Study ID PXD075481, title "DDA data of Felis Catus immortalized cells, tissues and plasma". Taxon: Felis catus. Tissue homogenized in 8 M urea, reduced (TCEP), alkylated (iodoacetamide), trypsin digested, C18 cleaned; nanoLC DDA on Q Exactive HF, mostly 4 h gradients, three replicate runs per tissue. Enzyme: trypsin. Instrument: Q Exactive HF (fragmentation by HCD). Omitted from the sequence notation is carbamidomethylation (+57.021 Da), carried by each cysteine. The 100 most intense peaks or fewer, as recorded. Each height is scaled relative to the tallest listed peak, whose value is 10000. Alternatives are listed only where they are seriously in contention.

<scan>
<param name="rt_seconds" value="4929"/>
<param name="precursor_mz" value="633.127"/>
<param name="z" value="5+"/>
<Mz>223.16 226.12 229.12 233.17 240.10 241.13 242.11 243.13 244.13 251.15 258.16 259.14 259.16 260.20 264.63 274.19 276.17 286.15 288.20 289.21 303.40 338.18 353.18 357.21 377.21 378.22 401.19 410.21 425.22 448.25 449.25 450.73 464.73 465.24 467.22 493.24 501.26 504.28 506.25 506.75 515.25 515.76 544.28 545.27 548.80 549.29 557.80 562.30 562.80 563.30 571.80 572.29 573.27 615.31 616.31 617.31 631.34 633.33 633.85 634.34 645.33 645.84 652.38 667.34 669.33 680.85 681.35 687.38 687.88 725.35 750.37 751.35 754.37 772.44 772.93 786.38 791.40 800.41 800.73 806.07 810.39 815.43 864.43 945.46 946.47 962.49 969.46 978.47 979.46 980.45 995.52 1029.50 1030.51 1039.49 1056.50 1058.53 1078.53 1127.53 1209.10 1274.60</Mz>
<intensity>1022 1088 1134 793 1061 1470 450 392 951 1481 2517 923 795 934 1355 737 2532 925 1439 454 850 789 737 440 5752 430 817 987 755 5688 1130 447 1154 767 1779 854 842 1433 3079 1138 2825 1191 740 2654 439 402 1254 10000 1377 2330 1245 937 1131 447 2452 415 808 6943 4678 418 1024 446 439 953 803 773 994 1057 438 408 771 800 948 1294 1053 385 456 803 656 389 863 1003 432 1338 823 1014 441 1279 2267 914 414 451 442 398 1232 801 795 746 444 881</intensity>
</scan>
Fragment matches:
276.17,y2+
377.21,y3+
448.25,y4+
562.30,y5+
962.49,y9+
572.29,y16+++
229.12,b2+
357.21,b3+
504.28,b4+
791.40,b7+
464.73,b8++
1029.50,b9+
515.25,b9++
571.80,b10++
645.33,b11++
680.85,b12++
806.07,b22+++
258.16,y2-H2O+
259.14,y2-NH3+
544.28,y5-H2O+
545.27,y5-NH3+
615.31,y6-H2O+
616.31,y6-NH3+
945.46,y9-NH3+
1058.53,y10-NH3+
244.13,b4-NH3++
506.25,b9-H2O++
223.16,internal LH-CO
251.15,internal LH
338.18,internal SLH
425.22,internal SSLH
467.22,internal HITD
259.16,y2-H2O+ 13C
378.22,y3+ 13C
449.25,y4+ 13C
465.24,b8++ 13C
506.75,b9-H2O++ 13C
515.76,b9++ 13C
563.30,y5+ 13C
617.31,y6-NH3+ 13C
681.35,b12++ 13C
946.47,y9-NH3+ 13C
Proposed peptide: LDKFASEHTIFASNTSSLHITDIANATTR [0.99]
Modified residues: none
Formula: C137H217N39O47
Intensity explained: 54%
Organism: Felis catus
Neutral mass: 3160.599 Da
Residues the ladder does not order: L1-D2, A5-E7, N14-I20, T21-D22, I23-A24, T28-R29